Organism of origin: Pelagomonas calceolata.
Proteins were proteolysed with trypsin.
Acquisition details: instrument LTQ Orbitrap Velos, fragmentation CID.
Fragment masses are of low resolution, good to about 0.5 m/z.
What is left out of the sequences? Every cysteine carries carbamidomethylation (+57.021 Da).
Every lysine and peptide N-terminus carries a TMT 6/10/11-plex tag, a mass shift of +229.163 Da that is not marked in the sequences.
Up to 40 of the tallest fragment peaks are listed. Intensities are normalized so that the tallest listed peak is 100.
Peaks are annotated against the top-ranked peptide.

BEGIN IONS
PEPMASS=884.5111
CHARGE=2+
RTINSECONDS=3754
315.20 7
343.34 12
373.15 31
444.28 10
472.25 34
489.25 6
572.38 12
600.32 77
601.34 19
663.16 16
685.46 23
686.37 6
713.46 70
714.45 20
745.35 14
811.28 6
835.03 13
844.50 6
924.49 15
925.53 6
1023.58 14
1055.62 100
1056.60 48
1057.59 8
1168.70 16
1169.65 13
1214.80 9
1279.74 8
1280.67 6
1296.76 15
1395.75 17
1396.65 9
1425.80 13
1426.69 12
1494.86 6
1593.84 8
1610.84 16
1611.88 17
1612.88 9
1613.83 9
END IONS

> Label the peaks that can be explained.
373.15 [y3 +VVR], 745.35 [y7], 844.50 [y8 +V], 1055.62 [y10 +PN], 1168.70 [y11 +L], 1296.76 [y12 +Q], 1425.80 [y13 +E], 343.34 [b1 +L], 472.25 [b2 +E], 600.32 [b3 +Q], 713.46 [b4 +L], 924.49 [b6 +PN], 1023.58 [b7 +V], 1395.75 [b11], 1494.86 [b12 +V], 1593.84 [b13 +V], 1279.74 [y12-NH3], 315.20 [a1], 444.28 [a2], 572.38 [a3], 685.46 [a4], 601.34 [b3 isotope], 714.45 [b4 isotope], 925.53 [b6 isotope], 1056.60 [y10 isotope], 1169.65 [y11 isotope], 1396.65 [b11 isotope], 1426.69 [y13 isotope]

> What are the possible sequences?
- LEQLPNVGTVDVVR [0.99]

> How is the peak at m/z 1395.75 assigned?
What appears at m/z 1395.75 is b11, namely the first 11 residues (LEQLPNVGTVD), charge 1+.

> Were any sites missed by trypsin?
Zero.

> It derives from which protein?
Calmodulin (PECAL_4P27440, A0A8J2SQT3), residues 1280 to 1293.